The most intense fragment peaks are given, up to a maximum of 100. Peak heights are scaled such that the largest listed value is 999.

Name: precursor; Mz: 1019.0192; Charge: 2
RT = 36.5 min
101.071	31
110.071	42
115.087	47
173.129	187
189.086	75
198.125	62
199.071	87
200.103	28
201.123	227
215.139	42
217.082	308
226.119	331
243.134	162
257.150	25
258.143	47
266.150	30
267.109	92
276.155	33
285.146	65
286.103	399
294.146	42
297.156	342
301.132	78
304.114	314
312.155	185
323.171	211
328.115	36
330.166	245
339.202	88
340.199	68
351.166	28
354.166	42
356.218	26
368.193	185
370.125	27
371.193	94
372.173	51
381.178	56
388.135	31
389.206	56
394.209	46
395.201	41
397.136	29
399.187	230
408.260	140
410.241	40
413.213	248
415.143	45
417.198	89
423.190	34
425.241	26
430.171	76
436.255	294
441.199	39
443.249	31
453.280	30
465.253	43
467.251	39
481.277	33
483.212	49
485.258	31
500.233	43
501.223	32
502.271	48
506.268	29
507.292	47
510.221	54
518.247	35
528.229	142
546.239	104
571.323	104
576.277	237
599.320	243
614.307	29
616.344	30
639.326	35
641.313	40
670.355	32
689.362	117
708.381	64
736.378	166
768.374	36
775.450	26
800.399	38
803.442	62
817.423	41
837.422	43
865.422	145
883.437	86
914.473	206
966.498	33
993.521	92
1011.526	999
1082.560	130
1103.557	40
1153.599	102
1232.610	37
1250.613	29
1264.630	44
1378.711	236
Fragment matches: imm(Q) at 101.071, imm(H) at 110.071, internal SL-28 at 173.129, a(2) at 189.086, internal PQ-28 at 198.125, b(2)-18 at 199.071, internal QA at 200.103, internal SL at 201.123, internal LE-28 at 215.139, b(2) at 217.082, internal PQ at 226.119, internal LE at 243.134, y(2)-18 at 258.143, internal APP at 266.150, internal HE at 267.109, y(2) at 276.155, b(3)-18 at 286.103, internal PQA at 297.156, internal YH at 301.132, b(3) at 304.114, internal ESL-18 at 312.155, internal PPQ at 323.171, internal ESL at 330.166, internal LPQ at 339.202, internal LEL at 356.218, internal PQAA at 368.193, a(4) at 389.206, internal APPQ at 394.209, y(3)-18 at 395.201, b(4)-18 at 399.187, internal LPQA at 410.241, y(3) at 413.213, b(4) at 417.198, internal YHE at 430.171, internal PPQI at 436.255, internal SLEL at 443.249, a(5) at 518.247, b(5)-18 at 528.229, b(5) at 546.239, y(4) at 576.277, internal PPQIY at 599.320, internal PQIYH at 639.326, b(6)-18 at 641.313, y(5) at 689.362, internal PPQIYH at 736.378, y(6)-17 at 800.399, y(6) at 817.423, y(7) at 914.473, y(17)-18(2+) at 966.498, y(8)-18 at 993.521, y(8) at 1011.526, y(9) at 1082.560, y(10) at 1153.599, y(11)-17 at 1264.630, y(12) at 1378.711
Possible peptides:
- SESLELPQAAPPQIYHEK, very strong, 99%
PTMs: none
Chemical formula: C91H141N23O30
Calculated monoisotopic mass: 2036.0215 Da
Precursor error: +1.2 ppm
Share of listed intensity explained: 79%
Observed mass: 2036.024 Da
Residues whose order the peaks leave open: S1-E2, P7-Q8, E17-K18

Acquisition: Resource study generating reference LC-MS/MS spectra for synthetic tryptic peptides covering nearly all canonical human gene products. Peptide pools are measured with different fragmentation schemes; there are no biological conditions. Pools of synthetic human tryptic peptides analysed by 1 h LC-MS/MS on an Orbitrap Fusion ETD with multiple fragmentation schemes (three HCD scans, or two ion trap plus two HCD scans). The peptide ions were fragmented by HCD. Material: synthetic peptides.